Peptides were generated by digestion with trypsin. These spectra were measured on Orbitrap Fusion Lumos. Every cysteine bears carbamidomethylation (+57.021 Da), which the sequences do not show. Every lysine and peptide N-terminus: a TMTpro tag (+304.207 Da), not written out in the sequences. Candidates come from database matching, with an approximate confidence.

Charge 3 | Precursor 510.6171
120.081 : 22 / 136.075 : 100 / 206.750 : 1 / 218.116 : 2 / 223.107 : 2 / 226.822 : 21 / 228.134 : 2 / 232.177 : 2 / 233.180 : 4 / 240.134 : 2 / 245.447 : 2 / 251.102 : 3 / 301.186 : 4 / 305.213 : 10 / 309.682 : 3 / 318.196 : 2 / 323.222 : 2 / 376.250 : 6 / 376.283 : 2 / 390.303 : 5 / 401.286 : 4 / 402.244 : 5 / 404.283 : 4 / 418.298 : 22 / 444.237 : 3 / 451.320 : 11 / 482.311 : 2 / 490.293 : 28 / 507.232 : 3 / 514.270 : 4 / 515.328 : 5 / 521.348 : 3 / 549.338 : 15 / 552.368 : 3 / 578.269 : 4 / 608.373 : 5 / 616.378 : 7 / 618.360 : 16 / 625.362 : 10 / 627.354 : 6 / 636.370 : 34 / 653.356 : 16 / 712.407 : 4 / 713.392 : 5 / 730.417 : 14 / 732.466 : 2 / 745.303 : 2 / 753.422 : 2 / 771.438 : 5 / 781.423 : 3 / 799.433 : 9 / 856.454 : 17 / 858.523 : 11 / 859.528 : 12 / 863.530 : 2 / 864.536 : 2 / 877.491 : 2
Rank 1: ANYFNTLNLR
Reliability: almost certain
Close rivals: none
Modifications: only the fixed ones | Molecular formula: C63[13C]7H109N17[15N]2O19 | Mass error: -1.8 ppm | Explained intensity: 47% | Bond coverage: 7 of 9 | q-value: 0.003 | Precursor neutral mass: 1528.829 Da
Assignments: 136.075 imm. Y; 490.293 b2; 120.081 imm. F; 653.356 b3; 730.417 y6; 625.362 a3; 305.213 cleaved tag; 616.378 y5; 376.250 b1; 402.244 y3; 713.392 y6-NH3; 515.328 y4; 712.407 y6-H2O; 228.134 int(LN); 877.491 y7